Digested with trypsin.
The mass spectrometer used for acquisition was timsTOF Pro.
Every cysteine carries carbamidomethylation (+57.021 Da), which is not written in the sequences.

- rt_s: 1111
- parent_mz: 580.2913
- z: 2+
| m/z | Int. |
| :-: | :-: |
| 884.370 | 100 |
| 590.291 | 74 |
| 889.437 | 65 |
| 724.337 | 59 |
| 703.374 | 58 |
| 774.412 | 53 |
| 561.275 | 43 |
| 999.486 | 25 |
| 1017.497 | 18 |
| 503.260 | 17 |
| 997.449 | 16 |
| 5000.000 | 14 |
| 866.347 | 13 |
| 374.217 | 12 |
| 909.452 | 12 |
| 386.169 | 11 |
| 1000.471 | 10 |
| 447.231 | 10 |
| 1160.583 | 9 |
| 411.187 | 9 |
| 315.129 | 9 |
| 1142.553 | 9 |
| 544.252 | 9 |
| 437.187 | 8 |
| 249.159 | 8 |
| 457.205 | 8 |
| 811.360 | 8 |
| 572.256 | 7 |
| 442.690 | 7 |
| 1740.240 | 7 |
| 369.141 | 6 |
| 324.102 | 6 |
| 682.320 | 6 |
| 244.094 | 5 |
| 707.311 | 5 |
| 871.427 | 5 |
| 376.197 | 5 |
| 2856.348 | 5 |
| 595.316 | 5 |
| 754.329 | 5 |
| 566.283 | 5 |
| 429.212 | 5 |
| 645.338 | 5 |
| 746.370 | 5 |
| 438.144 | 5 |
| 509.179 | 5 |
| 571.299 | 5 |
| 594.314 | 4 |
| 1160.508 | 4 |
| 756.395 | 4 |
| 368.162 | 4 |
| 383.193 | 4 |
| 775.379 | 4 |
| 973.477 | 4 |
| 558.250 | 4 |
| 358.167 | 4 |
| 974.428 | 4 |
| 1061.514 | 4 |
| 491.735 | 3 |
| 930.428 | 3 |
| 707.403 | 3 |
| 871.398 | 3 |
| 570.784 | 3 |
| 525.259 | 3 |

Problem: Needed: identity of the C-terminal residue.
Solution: R = arginine.

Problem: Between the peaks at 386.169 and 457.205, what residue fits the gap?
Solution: Spacing 71.036 -> alanine (A), residue mass 71.037.

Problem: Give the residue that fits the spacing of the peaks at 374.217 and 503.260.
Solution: gap=129.043; residue=glutamate (E); residue mass=129.043

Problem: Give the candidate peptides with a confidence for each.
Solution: {"AAQDALSEAQR": 0.99}

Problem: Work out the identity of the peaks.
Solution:
374.217  y3 +AQR
503.260  y4 +E
590.291  y5 +S
703.374  y6 +L
774.412  y7 +A
889.437  y8 +D
1017.497  y9 +Q
386.169  b4
457.205  b5 +A
756.395  y7-H2O
871.427  y8-H2O
999.486  y9-H2O
1000.471  y9-NH3
368.162  b4-H2O
369.141  b4-NH3
429.212  a5
244.094  int QD
315.129  int AQD